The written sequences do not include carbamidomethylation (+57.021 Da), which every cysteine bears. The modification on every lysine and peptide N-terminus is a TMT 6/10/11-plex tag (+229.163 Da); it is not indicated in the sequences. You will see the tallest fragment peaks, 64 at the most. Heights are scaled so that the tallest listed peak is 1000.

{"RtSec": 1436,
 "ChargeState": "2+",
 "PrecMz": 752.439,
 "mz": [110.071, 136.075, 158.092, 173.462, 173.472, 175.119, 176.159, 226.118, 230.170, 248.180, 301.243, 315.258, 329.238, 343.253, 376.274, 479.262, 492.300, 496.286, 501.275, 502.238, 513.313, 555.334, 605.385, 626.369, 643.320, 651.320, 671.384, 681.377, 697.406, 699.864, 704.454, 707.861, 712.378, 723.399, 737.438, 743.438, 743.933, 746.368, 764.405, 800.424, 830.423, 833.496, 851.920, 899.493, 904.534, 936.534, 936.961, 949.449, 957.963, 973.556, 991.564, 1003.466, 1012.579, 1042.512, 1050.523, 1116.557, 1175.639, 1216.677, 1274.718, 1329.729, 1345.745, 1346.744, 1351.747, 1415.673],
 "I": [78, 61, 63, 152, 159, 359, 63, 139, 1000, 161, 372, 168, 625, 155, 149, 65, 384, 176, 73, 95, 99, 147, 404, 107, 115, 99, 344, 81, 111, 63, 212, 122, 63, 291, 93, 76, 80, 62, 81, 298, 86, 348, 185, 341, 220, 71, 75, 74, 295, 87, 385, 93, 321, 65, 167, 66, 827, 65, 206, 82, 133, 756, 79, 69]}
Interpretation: VYLVEASPQLR - 0.99
Elemental formula: C66[13C]4H115N16[15N]O19; Calculated monoisotopic mass: 1502.8660 Da; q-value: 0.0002; Protein match: Protein arginine methyltransferase NDUFAF7 (CTHT_0070890, G0SFH9)
Identified fragments: {"Y immonium": 136.075, "y(1)-NH3": 158.092, "y(1)": 175.119, "internal PQ": 226.118, "whole tag": 230.170, "a(1)": 301.243, "b(1)": 329.238, "b(2)": 492.300, "y(4)-NH3": 496.286, "y(4)": 513.313, "b(3)": 605.385, "y(6)": 671.384, "b(4)": 704.454, "p-H2O++": 743.438, "p-H2O++ M+1": 743.933, "y(7)": 800.424, "b(5)": 833.496, "y(8)": 899.493, "b(6)": 904.534, "b(7)-H2O": 973.556, "b(7)": 991.564, "y(9)": 1012.579, "y(10)": 1175.639, "b(9)": 1216.677}

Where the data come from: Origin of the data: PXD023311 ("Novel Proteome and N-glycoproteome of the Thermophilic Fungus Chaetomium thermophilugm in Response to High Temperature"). Species sampled: Thermochaetoides thermophila. Sample details: strain: CGMCC 3.17990; material: mycelium; medium: CCM medium; time: 3 days growth; temperature: 30, 50 and 55 °C mixed in one TMT set; fraction: 15. Protein digestion was performed with trypsin. Data were collected with HCD fragmentation on Q Exactive Plus.